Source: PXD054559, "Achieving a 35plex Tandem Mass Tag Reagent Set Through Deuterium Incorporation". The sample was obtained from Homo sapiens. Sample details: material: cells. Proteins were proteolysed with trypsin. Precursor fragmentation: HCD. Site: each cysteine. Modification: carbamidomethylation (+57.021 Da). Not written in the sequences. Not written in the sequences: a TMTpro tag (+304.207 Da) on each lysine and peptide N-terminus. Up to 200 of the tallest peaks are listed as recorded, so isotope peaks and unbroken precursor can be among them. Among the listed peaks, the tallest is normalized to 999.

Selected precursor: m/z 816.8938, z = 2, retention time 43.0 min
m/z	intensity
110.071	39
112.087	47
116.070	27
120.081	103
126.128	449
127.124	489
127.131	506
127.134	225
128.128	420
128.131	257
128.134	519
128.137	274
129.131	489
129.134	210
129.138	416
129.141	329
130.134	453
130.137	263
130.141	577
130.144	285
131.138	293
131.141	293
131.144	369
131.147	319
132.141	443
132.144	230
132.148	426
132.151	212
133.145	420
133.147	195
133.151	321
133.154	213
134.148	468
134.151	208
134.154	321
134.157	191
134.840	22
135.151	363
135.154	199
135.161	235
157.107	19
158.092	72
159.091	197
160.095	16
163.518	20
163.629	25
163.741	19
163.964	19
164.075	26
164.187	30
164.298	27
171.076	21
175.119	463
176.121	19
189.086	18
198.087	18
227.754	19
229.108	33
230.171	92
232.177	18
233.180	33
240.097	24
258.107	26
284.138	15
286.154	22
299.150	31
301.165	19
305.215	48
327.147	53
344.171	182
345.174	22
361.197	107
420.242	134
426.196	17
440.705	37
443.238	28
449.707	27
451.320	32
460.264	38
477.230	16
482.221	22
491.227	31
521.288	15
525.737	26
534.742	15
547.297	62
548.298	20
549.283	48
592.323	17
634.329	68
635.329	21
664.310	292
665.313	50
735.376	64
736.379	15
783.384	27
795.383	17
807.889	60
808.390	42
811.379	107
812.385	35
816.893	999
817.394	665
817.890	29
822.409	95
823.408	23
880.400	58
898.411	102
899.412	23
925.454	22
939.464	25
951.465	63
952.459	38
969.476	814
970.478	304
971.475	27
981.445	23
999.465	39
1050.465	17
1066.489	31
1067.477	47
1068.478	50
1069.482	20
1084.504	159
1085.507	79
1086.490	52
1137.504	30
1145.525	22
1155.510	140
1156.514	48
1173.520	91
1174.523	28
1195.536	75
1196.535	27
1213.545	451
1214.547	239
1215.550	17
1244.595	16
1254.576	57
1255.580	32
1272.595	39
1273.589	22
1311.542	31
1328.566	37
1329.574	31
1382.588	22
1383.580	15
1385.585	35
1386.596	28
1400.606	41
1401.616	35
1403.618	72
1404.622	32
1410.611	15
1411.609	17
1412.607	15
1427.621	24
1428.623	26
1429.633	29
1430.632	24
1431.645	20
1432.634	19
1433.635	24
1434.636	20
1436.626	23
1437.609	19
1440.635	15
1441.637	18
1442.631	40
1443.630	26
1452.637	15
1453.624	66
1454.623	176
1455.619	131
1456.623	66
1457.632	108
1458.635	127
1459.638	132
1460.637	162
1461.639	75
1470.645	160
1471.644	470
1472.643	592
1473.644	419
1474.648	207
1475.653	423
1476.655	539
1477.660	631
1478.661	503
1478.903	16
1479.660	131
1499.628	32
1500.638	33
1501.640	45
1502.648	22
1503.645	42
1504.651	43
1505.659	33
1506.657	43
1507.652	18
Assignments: {"112.087": "imm(R-NH3)", "120.081": "imm(F)", "126.128": "tag reporter", "127.124": "tag reporter", "127.131": "tag reporter", "127.134": "tag reporter", "128.128": "tag reporter", "128.131": "tag reporter", "128.134": "tag reporter", "128.137": "tag reporter", "129.131": "tag reporter", "129.134": "tag reporter", "129.138": "tag reporter", "129.141": "tag reporter", "130.134": "tag reporter", "130.137": "tag reporter", "130.141": "tag reporter", "130.144": "tag reporter", "131.138": "tag reporter", "131.141": "tag reporter", "131.144": "tag reporter", "131.147": "tag reporter", "132.141": "tag reporter", "132.144": "tag reporter", "132.148": "tag reporter", "132.151": "tag reporter", "133.145": "tag reporter", "133.147": "tag reporter", "133.151": "tag reporter", "133.154": "tag reporter", "134.148": "tag reporter", "134.151": "tag reporter", "134.154": "tag reporter", "134.157": "tag reporter", "135.151": "tag reporter", "135.154": "tag reporter", "135.161": "tag reporter", "157.107": "y1-H2O", "158.092": "y1-NH3", "159.091": "imm(W)", "160.095": "imm(W)+i", "171.076": "ST-H2O internal", "175.119": "y1", "176.121": "y1+i", "189.086": "ST internal", "286.154": "VW internal", "305.215": "whole tag", "344.171": "y2-NH3", "345.174": "y2-NH3+i", "361.197": "y2", "420.242": "b1", "443.238": "y3-NH3", "460.264": "y3", "521.288": "a2", "547.297": "y4", "548.298": "y4+i", "549.283": "b2", "634.329": "y5", "635.329": "y5+i", "664.310": "b3", "665.313": "b3+i", "735.376": "y6", "736.379": "y6+i", "783.384": "a4", "807.889": "precursor-H2O^2", "808.390": "precursor-H2O^2+i", "811.379": "b4", "812.385": "b4+i", "816.893": "precursor^2", "817.394": "precursor^2+i", "817.890": "precursor^2+2i", "822.409": "y7", "823.408": "y7+i", "880.400": "b5-H2O", "898.411": "b5", "899.412": "b5+i", "951.465": "y8-H2O", "969.476": "y8", "970.478": "y8+i", "971.475": "y8+2i", "981.445": "b6-H2O", "999.465": "b6", "1066.489": "y9-H2O", "1067.477": "y9-NH3", "1068.478": "b7-H2O", "1069.482": "b7-H2O+i", "1084.504": "y9", "1085.507": "y9+i", "1086.490": "b7", "1145.525": "a8", "1155.510": "b8-H2O", "1156.514": "b8-H2O+i", "1173.520": "b8", "1174.523": "b8+i", "1195.536": "y10-H2O", "1196.535": "y10-H2O+i", "1213.545": "y10", "1214.547": "y10+i", "1215.550": "y10+2i", "1244.595": "a9", "1254.576": "b9-H2O", "1255.580": "b9-H2O+i", "1272.595": "b9", "1273.589": "b9+i"}
Proposed peptides: {"DEDFSTSSVWR": 0.99}
Calculated mass: 1631.7752 Da | Precursor error: -1.3 ppm | Matched intensity: 73% | Bonds covered: 10 of 10 | From protein: Histone-lysine N-methyltransferase SETDB1 (SETDB1, Q15047) | Taxon: Homo sapiens | Observed mass: 1631.773 Da